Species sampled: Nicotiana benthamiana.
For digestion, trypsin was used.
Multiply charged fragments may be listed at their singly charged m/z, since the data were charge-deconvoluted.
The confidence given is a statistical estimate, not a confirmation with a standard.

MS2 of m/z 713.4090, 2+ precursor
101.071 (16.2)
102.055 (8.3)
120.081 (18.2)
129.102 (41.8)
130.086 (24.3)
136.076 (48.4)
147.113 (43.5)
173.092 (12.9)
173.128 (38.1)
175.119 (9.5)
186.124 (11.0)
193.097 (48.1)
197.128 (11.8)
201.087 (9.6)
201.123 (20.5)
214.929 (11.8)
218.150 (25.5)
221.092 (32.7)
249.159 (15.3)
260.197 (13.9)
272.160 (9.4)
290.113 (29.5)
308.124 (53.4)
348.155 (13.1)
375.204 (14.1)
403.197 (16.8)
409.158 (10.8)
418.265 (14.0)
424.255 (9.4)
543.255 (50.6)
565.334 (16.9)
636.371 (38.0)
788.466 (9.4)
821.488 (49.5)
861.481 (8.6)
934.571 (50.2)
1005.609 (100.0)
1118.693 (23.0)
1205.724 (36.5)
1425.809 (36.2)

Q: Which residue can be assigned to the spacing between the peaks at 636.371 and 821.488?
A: The peaks are 185.117 apart, matching lysine (K) with carbamidomethylation with residue mass 185.116.

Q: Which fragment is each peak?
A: y1 = 147.113, y2 = 218.150, y4 = 418.265, y5 = 565.334, y6 = 636.371, y7 = 821.488, y8 = 934.571, y9 = 1005.609, y10 = 1118.693, y11 = 1205.724, b2 = 221.092, b3 = 308.124, b8 = 861.481, y1-H2O = 129.102, y1-NH3 = 130.086, y2-NH3 = 201.123, b3-H2O = 290.113, b4-H2O = 403.197, a2 = 193.097, precursor = 1425.809, internal SIA = 272.160, immonium F = 120.081, immonium Y = 136.076

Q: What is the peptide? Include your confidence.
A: GYSIALK[Carbamidomethyl]AFSLAK 0.90

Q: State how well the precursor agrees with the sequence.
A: The error is +0.5 ppm, given a calculated m/z of 713.4087.

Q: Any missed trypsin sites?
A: Missed cleavages: none.